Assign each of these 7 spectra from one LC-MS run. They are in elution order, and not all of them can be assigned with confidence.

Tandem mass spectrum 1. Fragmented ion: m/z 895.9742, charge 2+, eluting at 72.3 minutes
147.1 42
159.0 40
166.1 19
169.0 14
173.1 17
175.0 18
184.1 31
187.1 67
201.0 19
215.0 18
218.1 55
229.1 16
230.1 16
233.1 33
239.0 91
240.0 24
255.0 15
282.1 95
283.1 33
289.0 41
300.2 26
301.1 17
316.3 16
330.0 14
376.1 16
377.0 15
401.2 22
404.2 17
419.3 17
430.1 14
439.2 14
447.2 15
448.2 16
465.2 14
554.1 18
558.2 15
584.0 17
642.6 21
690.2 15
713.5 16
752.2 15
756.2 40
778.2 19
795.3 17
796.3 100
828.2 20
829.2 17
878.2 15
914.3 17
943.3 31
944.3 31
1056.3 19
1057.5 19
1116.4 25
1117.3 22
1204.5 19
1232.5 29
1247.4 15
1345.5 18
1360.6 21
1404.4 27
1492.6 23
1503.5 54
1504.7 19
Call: VSLFIDADREQIDAAK
Probability: 99%
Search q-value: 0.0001 | Observed mass: 1789.934 Da
Peak assignments: 282.1 b3-H2O, 187.1 b2, 218.1 y2, 147.1 y1, 289.0 y3, 159.0 a2, 300.2 b3, 201.0 y2-NH3, 404.2 y4, 419.3 a4, 447.2 b4, 169.0 b2-H2O

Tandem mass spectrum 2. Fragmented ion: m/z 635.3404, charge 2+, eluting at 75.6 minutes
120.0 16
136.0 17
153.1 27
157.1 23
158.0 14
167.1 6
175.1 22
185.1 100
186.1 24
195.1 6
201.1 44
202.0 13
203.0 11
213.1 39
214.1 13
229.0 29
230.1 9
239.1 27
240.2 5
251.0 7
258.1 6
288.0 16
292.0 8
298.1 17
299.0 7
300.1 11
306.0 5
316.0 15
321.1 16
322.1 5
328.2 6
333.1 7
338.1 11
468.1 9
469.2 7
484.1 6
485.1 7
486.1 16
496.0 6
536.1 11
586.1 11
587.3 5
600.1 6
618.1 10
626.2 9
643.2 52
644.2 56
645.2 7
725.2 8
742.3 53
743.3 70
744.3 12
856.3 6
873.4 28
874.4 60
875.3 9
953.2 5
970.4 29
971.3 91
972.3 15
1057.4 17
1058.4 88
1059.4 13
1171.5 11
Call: VLSPMVGTFYR
Probability: 99%
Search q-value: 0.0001 | Observed mass: 1268.666 Da
Peak assignments: 185.1 a2, 742.3 y6, 643.2 y5, 213.1 b2, 970.4 y8, 873.4 y7, 157.1 y1-H2O, 175.1 y1, 136.0 immonium Y, 1057.4 y9, 321.1 y2-NH3, 120.0 immonium F, 300.1 b3, 586.1 y4, 338.1 y2, 468.1 y3-NH3, 725.2 y6-NH3, 485.1 y3, 195.1 b2-H2O, 856.3 y7-NH3, 587.3 y4 isotope

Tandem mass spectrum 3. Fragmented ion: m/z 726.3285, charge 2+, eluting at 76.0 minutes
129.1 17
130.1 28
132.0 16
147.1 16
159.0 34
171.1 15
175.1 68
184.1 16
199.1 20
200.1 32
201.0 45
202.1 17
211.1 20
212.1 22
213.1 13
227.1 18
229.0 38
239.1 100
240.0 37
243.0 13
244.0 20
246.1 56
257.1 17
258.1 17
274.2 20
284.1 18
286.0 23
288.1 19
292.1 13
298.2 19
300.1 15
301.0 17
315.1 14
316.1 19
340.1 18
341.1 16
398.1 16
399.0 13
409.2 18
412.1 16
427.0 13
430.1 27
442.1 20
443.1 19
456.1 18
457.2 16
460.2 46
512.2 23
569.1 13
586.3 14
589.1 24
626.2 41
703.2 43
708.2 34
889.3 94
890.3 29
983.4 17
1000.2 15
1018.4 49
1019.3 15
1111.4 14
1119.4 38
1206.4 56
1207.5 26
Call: MNSTEWNEWVR
Probability: 99%
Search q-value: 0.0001 | Observed mass: 1450.642 Da
Peak assignments: 889.3 y6, 175.1 y1, 1206.4 y9, 246.1 b2, 1018.4 y7, 460.2 y3, 703.2 y5, 229.0 b2-NH3, 1119.4 y8, 159.0 immonium W, 890.3 y6 isotope, 1207.5 y9 isotope, 589.1 y4, 274.2 y2, 316.1 b3-NH3, 1019.3 y7 isotope, 315.1 b3-H2O

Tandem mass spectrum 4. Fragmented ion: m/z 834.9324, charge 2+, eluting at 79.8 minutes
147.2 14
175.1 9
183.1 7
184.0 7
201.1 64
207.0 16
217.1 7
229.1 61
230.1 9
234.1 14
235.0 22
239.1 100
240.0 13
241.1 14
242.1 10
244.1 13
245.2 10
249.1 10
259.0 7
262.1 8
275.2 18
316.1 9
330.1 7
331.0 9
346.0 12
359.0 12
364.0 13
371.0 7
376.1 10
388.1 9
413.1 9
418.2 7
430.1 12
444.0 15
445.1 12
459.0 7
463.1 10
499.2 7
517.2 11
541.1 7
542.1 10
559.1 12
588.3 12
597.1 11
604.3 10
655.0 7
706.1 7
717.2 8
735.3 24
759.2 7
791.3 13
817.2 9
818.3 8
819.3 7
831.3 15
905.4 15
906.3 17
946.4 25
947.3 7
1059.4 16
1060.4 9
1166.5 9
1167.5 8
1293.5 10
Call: VEFSFLDNEAEIKK
Probability: 99%
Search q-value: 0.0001 | Observed mass: 1667.850 Da
Peak assignments: 201.1 a2, 229.1 b2, 946.4 y8, 275.2 y2, 1059.4 y9, 831.3 y7, 147.2 y1, 588.3 y5, 517.2 y4, 376.1 b3, 1293.5 y11, 463.1 b4, 388.1 y3, 1060.4 y9 isotope, 717.2 y6, 499.2 y4-H2O, 947.3 y8 isotope

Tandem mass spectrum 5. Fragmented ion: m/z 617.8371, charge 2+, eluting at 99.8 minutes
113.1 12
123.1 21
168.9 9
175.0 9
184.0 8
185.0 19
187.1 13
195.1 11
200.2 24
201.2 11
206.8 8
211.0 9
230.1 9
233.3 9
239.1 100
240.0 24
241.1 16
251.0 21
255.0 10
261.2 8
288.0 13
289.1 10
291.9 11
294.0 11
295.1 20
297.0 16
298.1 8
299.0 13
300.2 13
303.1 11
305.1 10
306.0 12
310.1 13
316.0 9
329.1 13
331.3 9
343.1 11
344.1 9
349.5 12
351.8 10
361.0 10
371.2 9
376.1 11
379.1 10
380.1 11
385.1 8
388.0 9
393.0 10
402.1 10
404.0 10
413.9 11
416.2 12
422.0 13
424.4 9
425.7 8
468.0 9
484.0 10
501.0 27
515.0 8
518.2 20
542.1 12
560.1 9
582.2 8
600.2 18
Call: M(ox)NQQLTVTKR
Probability: 65%
Observed mass: 1233.660 Da
Peak assignments: 518.2 b4, 175.0 y1

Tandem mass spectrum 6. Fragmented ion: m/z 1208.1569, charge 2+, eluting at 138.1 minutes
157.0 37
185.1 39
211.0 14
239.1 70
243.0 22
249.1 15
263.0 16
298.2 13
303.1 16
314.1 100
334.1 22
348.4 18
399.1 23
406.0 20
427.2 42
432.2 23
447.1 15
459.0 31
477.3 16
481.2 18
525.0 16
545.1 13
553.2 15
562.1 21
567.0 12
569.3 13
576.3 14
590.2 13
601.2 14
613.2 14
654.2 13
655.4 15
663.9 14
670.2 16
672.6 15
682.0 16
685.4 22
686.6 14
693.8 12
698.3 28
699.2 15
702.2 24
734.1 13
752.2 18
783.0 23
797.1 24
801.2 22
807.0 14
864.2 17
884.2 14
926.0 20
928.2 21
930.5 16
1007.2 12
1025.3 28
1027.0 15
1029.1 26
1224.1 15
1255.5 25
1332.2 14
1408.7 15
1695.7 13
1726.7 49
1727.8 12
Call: AIEIYVPDIGADEVEVTEILVK
Probability: 99%
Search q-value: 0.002 | Observed mass: 2414.299 Da
Peak assignments: 314.1 b3, 1726.7 y16, 427.2 b4, 185.1 b2, 157.0 a2, 1255.5 y11-H2O, 702.2 y6, 399.1 a4, 801.2 y7, 562.1 a5, 930.5 y8, 672.6 y12++, 601.2 y5, 590.2 b5, 1695.7 b16-H2O, 1727.8 y16 isotope

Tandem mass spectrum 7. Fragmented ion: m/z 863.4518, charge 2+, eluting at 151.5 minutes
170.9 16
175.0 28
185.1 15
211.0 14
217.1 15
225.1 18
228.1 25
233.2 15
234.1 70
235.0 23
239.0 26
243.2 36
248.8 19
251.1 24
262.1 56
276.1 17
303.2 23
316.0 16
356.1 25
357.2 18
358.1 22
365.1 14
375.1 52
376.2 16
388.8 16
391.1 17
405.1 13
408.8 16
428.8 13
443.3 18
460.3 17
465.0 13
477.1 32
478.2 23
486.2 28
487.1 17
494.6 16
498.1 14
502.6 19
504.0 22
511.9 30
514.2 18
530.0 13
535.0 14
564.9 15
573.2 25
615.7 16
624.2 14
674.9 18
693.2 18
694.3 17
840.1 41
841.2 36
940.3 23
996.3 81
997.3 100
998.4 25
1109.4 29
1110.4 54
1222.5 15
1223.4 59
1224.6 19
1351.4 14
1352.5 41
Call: NFLELLGVFSESNTR
Probability: 99%
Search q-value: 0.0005 | Observed mass: 1724.889 Da
Peak assignments: 996.3 y9, 234.1 a2, 262.1 b2, 375.1 b3, 840.1 y7, 477.1 y4, 1109.4 y10, 486.2 b4-H2O, 175.0 y1, 358.1 b3-NH3, 504.0 b4, 693.2 y6, 276.1 y2, 376.2 b3 isotope, 1222.5 y11, 1351.4 y12

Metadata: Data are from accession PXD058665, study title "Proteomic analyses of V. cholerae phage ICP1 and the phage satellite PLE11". Species in the dataset: Vibrio cholerae O1 biovar El Tor str. N16961 and Vibrio phage ICP1_2006_E. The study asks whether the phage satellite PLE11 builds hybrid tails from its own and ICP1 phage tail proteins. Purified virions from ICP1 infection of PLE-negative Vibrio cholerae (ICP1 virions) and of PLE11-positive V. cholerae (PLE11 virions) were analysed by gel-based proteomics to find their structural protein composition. Experimental condition: strain: ICP1_2006_Dha_E deltaCRISPR deltacas2-3; material: purified ICP1 virions; genotype: PLE-negative host; treatment: infection with ICP1_2006_Dha_E deltaCRISPR deltacas2-3 at MOI 2.5. Digestion was done with trypsin. Mass spectrometer: Orbitrap Fusion Lumos. Fragmentation method: HCD. Fragment m/z values are accurate only to about 0.5.